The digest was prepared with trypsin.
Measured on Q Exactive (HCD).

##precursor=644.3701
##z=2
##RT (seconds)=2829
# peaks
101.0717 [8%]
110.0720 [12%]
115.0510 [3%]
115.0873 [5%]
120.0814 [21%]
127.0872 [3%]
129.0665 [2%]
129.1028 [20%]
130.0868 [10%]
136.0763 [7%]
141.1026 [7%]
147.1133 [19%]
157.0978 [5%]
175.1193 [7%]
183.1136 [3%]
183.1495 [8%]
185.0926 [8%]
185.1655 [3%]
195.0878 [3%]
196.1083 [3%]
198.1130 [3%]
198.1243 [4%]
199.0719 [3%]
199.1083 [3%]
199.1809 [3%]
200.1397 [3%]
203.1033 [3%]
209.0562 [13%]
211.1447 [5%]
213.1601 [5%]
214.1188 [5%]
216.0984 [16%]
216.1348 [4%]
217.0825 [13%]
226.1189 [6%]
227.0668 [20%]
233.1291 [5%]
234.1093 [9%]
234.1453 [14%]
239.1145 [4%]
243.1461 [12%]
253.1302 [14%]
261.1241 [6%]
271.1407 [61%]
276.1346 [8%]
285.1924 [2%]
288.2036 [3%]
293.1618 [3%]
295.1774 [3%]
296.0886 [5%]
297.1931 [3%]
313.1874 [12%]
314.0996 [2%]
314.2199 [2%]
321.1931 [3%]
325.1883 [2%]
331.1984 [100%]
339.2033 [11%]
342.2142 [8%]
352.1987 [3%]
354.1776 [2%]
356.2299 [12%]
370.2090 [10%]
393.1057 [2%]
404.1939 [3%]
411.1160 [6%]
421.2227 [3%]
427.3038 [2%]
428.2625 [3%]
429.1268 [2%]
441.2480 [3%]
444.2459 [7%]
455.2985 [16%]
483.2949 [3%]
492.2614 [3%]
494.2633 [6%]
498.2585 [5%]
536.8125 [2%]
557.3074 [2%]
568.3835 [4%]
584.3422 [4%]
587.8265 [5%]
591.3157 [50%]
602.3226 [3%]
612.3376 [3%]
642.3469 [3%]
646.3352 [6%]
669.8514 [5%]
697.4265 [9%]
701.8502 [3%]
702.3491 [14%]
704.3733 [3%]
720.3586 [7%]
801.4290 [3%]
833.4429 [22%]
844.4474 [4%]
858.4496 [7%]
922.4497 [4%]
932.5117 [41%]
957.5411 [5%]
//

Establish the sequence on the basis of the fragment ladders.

Precursor: m/z 644.3701; charge: 2+; neutral mass: 1286.726 Da.

Series: y; read from: C-terminus; start: water plus a proton (19.018):
y1 147.1133: +128.0955 = K
y2 234.1453: +87.0320 = S
y3 331.1984: +97.0531 = P
y4 494.2633: +163.0649 = Y
y5 591.3157: +97.0524 = P
y6 720.3586: +129.0429 = E
y7 833.4429: +113.0843 = L/I
y8 932.5117: +99.0688 = V
Subtract the last y ion from the whole peptide (MH+): 355.22 = an unassigned stretch

b series, read from the N-terminus, starting from a proton (1.007):
b ion 356.2299: +355.2226 = an unassigned stretch
b ion 455.2985: +99.0686 = V
b ion 568.3835: +113.0850 = L/I
b ion 697.4265: +129.0430 = E
b ion 957.5411: +260.1146 = maybe L/I + M(+15.99), or P + Y; order not shown
From the last b ion to the whole peptide (MH+, less water): 312.18 = an unassigned stretch

Reading, N- to C-terminus: <355.2226>VLEPYPSK (unresolved stretches are given as masses). Any L could be I.

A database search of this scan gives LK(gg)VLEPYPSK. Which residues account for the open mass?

355.2226 Da is LK(gg), whose residues add up to 355.222.
Peptide mass: 1286.723 Da (calculated).

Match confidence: confident, 99%
Ions assigned: y1-H2O = 129.1028, y1-NH3 = 130.0868, imm Y = 136.0763, y1 = 147.1133, internal PS-CO = 157.0978, internal PS = 185.0926, internal VL-CO = 185.1655, internal VL = 213.1601, y2-H2O = 216.1348, internal PY-CO = 233.1291, y2 = 234.1453, internal PY = 261.1241, y3-H2O = 313.1874, internal K(gg)V-CO = 314.2199, y3 = 331.1984, b2-NH3 = 339.2033, internal K(gg)V = 342.2142, b2 = 356.2299, a3 = 427.3038, b3 = 455.2985, y4 = 494.2633, b4 = 568.3835, internal K(gg)VLE = 584.3422, y9^2 = 587.8265, y5 = 591.3157, b5 = 697.4265, y6-H2O = 702.3491, y6 = 720.3586, y7 = 833.4429, y8 = 932.5117, b7 = 957.5411